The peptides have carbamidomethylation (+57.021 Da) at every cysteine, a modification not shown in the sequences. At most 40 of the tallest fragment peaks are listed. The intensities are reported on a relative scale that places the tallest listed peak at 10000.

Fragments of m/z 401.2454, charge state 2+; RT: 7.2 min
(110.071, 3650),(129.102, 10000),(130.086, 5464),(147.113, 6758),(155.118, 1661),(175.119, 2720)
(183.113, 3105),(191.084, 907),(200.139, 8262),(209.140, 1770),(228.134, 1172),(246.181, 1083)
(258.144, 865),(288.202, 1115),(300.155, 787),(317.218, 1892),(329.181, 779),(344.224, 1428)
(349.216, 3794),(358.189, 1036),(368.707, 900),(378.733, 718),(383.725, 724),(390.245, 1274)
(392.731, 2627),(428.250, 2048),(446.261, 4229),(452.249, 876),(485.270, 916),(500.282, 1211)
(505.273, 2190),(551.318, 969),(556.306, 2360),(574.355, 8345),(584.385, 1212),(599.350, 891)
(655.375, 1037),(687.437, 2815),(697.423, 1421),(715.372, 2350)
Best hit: NLKEAVK, 0.99
Modifications: none
Precursor mass error: +0.8 ppm
Matched intensity: 65%
Cleavages seen: 6 of 6
Peak annotations:
y1 147.11
y2 246.18
y3 317.22
y4 446.26
y5 574.36
y6 687.44
y6(2+) 344.22
b2 228.13
b4 485.27
b5 556.31
b6 655.38
y1-H2O 129.10
y1-NH3 130.09
y4-H2O 428.25
a2 200.14
parent-NH3(2+) 392.73
internal KE 258.14
internal EAV 300.16
internal KEA 329.18

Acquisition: The sample is from Homo sapiens. Sample details: material: right atrium biopsy; clinical group: mitral valve regurgitation; fraction: 1. The proteins had been digested by trypsin. Recorded with HCD fragmentation (instrument: Q Exactive).